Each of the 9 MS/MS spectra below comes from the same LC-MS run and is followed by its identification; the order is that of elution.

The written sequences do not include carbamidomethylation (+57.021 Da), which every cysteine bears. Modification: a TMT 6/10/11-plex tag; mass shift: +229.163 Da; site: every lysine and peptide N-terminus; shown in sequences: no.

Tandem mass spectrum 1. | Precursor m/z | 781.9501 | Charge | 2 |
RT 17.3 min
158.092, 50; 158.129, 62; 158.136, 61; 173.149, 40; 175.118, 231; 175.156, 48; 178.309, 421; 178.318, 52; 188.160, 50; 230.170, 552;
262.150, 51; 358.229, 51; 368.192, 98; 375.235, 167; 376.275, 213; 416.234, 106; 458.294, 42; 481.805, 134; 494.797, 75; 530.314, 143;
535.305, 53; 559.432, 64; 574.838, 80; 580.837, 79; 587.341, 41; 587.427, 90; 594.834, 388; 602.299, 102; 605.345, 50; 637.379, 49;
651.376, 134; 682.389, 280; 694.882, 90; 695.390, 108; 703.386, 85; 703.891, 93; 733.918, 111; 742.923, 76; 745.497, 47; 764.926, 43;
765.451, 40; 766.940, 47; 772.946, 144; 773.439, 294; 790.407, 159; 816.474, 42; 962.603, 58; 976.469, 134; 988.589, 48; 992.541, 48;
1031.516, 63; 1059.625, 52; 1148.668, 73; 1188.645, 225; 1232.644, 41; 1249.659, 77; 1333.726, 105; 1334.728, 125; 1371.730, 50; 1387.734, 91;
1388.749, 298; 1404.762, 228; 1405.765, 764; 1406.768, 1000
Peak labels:
y1+ +R 175.12
y2+ +S 262.15
y3+ +I 375.24
y7+ 790.41
y9+ +GE 976.47
b1+ +K 587.43
b5+ 988.59
b5++ 494.80
b6+ +A 1059.63
b6++ 530.31
b7++ +E 594.83
b8++ +I 651.38
y1-NH3+ 158.09
a1+ 559.43
a3+ 745.50
parent-H2O++ 772.95
parent-NH3++ 773.44
cleaved tag 230.17
ID: KGESQAEISR
Probability correct: 99%
Looks chimeric with: ADADKNDK (2+, m/z 782.45): y1+ 376.28, b2+ 416.23, b4+ 602.30, y3+ 605.35, y4+ 962.60, y6+ 1148.67

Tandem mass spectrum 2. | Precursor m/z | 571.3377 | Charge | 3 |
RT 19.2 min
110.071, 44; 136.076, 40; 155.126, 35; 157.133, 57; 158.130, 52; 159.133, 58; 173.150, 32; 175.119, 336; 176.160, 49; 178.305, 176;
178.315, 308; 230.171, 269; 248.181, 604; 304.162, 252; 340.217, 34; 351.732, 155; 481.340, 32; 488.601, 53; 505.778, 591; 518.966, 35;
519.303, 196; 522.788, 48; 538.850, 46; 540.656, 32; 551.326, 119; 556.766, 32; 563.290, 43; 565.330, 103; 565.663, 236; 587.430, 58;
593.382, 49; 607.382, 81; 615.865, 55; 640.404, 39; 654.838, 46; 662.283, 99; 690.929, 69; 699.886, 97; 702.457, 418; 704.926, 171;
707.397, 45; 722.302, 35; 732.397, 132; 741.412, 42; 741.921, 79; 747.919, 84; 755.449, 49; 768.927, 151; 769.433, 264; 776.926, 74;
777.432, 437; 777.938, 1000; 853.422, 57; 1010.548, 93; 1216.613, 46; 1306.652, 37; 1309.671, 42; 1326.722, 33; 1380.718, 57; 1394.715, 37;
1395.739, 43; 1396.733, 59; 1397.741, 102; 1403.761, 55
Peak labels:
y1+ +R 175.12
y2+ +E 304.16
y6+ 1010.55
y6++ 505.78
y7++ +D 563.29
b1+ +K 587.43
b2+ +D 702.46
b2++ 351.73
b5++ +YGK 640.40
b6++ +E 704.93
parent-H2O+++ 565.33
parent-NH3+++ 565.66
int(YGKE) 707.40
Y immonium 136.08
cleaved tag 230.17
ID: KDYGKEER
Probability correct: 95%

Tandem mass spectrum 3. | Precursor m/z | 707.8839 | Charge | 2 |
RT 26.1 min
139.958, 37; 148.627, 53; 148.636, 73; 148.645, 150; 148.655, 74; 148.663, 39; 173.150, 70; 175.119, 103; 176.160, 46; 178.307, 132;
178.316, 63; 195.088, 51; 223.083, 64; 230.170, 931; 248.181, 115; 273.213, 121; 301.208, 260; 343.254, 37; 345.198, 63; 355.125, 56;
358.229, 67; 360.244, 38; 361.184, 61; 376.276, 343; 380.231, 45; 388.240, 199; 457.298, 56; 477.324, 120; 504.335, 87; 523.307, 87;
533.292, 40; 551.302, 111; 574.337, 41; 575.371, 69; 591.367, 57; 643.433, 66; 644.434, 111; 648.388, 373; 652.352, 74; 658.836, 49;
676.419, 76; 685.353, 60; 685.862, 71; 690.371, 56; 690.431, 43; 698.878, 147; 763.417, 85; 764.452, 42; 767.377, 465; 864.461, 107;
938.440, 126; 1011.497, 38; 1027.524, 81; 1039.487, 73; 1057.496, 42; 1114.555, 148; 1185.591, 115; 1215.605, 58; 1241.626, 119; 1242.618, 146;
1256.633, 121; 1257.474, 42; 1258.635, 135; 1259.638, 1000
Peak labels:
y1+ +K 376.28
y2+ +T 477.32
y3+ +N 591.37
y4+ +G 648.39
y5+ +D 763.42
y6+ +T 864.46
y7+ +Y 1027.52
y8+ +S 1114.56
b1+ +A 301.21
b2+ +S 388.24
b3+ +Y 551.30
b4+ +T 652.35
b5+ +D 767.38
b7+ +GN 938.44
b8+ +T 1039.49
y3-NH3+ 574.34
b3-H2O+ 533.29
a1+ 273.21
a2+ 360.24
a3+ 523.31
a8+ 1011.50
parent-H2O++ 698.88
cleaved tag 230.17
ID: ASYTDGNTK
Probability correct: 99%

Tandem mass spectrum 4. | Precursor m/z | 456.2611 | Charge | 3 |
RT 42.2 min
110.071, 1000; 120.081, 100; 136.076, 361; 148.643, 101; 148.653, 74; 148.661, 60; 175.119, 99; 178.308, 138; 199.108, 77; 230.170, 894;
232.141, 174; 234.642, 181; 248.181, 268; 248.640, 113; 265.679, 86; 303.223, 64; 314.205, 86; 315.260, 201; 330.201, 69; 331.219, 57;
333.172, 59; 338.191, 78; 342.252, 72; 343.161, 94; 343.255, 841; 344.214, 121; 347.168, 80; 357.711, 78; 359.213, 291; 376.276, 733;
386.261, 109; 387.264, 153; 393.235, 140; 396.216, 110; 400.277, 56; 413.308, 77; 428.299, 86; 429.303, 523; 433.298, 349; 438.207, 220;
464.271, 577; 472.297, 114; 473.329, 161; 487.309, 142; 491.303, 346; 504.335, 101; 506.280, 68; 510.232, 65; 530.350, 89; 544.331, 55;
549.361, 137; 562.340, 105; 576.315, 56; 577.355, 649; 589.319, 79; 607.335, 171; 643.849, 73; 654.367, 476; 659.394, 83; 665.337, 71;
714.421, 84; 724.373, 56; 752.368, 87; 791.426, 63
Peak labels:
y1+ +K 376.28
y2+ +G 433.30
y3+ +E 562.34
y4+ +P 659.39
y4++ 330.20
b1+ +E 359.21
b2+ +F 506.28
b3+ +T 607.34
y3-H2O+ 544.33
b3-H2O+ 589.32
a1+ 331.22
F immonium 120.08
cleaved tag 230.17
ID: EFTTPEGK
Probability correct: 99%

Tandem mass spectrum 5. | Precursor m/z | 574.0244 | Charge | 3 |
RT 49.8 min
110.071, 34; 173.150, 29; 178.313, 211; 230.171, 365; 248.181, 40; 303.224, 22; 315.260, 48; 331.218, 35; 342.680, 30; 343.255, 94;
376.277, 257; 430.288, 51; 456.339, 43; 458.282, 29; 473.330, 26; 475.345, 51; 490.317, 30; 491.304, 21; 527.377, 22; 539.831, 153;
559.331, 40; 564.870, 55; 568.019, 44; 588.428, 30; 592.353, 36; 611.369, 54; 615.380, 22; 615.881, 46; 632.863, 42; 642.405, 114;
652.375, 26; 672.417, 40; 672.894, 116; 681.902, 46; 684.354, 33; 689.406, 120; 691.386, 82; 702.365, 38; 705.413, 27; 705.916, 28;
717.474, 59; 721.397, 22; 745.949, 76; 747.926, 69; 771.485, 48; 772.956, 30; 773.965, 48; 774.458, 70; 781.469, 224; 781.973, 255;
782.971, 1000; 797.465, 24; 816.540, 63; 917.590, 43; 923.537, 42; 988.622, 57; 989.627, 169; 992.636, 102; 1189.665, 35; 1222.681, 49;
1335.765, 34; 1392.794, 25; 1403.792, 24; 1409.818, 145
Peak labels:
y1+ +K 376.28
y2+ +D 491.30
y3+ +T 592.35
y4+ +E 721.40
y5++ +K 539.83
y7++ +AD 632.86
y8++ +L 689.41
b1+ +I 343.26
b2+ +L 456.34
b3+ +A 527.38
b4+ +D 642.41
b7++ +KET 615.38
b8++ +D 672.89
a1+ 315.26
parent-H2O+++ 568.02
cleaved tag 230.17
ID: ILADKETDK
Probability correct: 90%

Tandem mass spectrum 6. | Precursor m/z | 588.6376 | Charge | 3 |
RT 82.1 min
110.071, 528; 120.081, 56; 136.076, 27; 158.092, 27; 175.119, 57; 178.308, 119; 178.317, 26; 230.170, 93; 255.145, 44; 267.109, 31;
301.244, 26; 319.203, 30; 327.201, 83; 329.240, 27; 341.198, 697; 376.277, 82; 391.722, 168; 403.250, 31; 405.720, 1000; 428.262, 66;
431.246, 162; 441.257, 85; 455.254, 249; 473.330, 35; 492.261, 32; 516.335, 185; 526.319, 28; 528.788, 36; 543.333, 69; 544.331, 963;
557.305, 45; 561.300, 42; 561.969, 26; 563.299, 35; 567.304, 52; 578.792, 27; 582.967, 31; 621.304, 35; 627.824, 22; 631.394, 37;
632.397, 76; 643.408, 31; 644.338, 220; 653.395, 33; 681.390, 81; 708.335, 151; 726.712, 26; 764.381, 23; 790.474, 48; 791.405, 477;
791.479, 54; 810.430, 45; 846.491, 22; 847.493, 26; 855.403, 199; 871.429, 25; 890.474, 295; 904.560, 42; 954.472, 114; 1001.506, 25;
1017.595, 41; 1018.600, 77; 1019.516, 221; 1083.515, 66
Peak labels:
y1+ +R 175.12
y4+ +LM(+15.99)G 492.26
y5+ +E 621.30
y6+ +S 708.34
y7+ +F 855.40
y8+ +V 954.47
y9+ +E 1083.52
b3+ +GGS 431.25
b4+ +L 544.33
b5+ +H 681.39
b5++ 341.20
b6+ +E 810.43
b6++ 405.72
b7++ +V 455.25
b8++ +F 528.79
y1-NH3+ 158.09
y4-CH4SO+ 428.26
y5-CH4SO+ 557.31
y6-CH4SO+ 644.34
y7-CH4SO+ 791.41
y8-CH4SO+ 890.47
y9-CH4SO+ 1019.52
b4-H2O+ 526.32
b9-H2O++ 563.30
b10-H2O++ 627.82
a3+ 403.25
a4+ 516.34
a5+ 653.40
parent-CH4SO+++ 567.30
parent-NH3+++ 582.97
int(HE) 267.11
H immonium 110.07
F immonium 120.08
cleaved tag 230.17
ID: GGSLHEVFSELM(+15.99)GR
Probability correct: 99%

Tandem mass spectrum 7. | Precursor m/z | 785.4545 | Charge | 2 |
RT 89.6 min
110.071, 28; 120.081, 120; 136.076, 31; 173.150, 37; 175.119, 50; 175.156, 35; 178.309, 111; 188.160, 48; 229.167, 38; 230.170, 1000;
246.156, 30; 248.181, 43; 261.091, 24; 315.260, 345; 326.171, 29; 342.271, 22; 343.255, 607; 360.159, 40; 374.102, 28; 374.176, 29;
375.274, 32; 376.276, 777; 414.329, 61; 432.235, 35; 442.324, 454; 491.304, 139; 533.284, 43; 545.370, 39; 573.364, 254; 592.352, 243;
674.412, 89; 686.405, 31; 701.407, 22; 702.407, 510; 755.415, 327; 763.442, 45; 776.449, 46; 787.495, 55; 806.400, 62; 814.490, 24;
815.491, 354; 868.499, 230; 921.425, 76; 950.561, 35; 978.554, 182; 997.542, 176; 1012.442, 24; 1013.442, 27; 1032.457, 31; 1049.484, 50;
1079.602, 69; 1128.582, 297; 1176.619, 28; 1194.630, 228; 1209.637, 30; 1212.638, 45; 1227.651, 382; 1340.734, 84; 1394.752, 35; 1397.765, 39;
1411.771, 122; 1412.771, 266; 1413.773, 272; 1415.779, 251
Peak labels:
y1+ +K 376.28
y2+ +D 491.30
y3+ +T 592.35
y4+ +Y 755.42
y5+ +L 868.50
y6+ +E 997.54
y7+ +M 1128.58
y8+ +V 1227.65
b1+ +I 343.26
b2+ +V 442.32
b3+ +M 573.36
b4+ +E 702.41
b5+ +L 815.49
b6+ +Y 978.55
b7+ +T 1079.60
b8+ +D 1194.63
y8-H2O+ 1209.64
b8-H2O+ 1176.62
a1+ 315.26
a2+ 414.33
a3+ 545.37
a4+ 674.41
a5+ 787.50
a6+ 950.56
parent-H2O++ 776.45
int(ME) 261.09
int(VME) 360.16
int(MEL) 374.18
Y immonium 136.08
cleaved tag 230.17
ID: IVMELYTDK
Probability correct: 99%

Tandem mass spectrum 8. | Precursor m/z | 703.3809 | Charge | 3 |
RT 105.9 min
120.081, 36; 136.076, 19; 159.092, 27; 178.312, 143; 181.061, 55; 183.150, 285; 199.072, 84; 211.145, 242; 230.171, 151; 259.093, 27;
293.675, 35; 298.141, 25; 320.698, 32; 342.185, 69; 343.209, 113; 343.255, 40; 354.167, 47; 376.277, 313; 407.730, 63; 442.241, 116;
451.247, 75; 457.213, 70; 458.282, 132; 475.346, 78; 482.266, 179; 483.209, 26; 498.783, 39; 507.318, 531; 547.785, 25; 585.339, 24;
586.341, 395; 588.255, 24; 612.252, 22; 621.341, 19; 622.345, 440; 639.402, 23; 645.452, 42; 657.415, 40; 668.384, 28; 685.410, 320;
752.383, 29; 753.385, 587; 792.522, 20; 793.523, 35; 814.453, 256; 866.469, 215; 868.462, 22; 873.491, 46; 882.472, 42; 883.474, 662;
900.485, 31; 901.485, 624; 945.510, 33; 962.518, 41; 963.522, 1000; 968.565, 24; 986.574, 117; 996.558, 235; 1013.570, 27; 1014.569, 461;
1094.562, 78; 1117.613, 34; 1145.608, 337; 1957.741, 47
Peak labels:
y1+ +K 376.28
y2+ +M 507.32
y3+ +D 622.35
y4+ +M 753.39
y5+ +L 866.47
y6+ +P 963.52
y6++ 482.27
y7+ +M 1094.56
y7++ 547.79
b1+ +I 343.26
b2+ +D 458.28
b3+ +Q 586.34
b4+ +V 685.41
b5+ +E 814.45
b6+ +S 901.49
b7+ +L 1014.57
b8+ +M 1145.61
y6-H2O+ 945.51
b4-NH3+ 668.38
b6-H2O+ 883.47
b7-H2O+ 996.56
a4+ 657.42
a6+ 873.49
a7+ 986.57
a8+ 1117.61
int(PL-CO) 183.15
int(PL) 211.15
int(LMP) 342.19
int(PLMD) 457.21
int(PLMDM) 588.26
cleaved tag 230.17
ID: IDQVESLMPLMDMK
Probability correct: 99%

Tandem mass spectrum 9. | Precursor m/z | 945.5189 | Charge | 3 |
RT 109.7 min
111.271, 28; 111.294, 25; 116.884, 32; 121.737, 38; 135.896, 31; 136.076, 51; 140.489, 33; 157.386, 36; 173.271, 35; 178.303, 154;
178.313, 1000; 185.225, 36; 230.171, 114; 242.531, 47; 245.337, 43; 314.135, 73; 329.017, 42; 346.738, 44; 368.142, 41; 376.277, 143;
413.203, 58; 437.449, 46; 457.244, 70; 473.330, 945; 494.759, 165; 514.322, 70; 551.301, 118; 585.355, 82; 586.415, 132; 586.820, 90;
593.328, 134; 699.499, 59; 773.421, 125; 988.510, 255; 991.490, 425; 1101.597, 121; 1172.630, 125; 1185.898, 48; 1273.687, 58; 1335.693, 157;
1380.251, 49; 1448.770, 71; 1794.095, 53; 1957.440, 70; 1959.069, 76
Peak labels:
y1+ +K 376.28
y2+ +P 473.33
y3+ +L 586.42
y4+ +L 699.50
y9+ 1273.69
b3+ +NVA 514.32
b4+ +A 585.36
b6+ +GM 773.42
b9+ +TGG 988.51
b10+ +L 1101.60
b11+ +A 1172.63
b12+ +Y 1335.69
b13+ +I 1448.77
Y immonium 136.08
cleaved tag 230.17
ID: NVAAGMTGGLAYILDEDNTLLPK
Probability correct: 99%

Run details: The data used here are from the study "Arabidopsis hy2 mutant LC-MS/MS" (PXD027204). This sample is of Arabidopsis thaliana origin. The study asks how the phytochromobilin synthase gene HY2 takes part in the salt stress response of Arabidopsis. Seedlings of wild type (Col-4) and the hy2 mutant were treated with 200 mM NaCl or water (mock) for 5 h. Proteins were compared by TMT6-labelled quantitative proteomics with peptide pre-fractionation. Seedlings lysed in urea/SDS buffer, FASP digestion, TMT6 labelling, offline pre-fractionation on Ultimate 3000, nano-LC-MS/MS on Orbitrap Fusion Lumos with EASY-nLC; Proteome Discoverer 2.1 and Scaffold Q+. Sample details: strain: Col-4; material: seedlings; genotype: wild type; medium: half-strength Murashige and Skoog, 1% sucrose, agar; fraction: 5. The digesting enzyme was trypsin. Spectra from Orbitrap Fusion Lumos, fragmentation method HCD.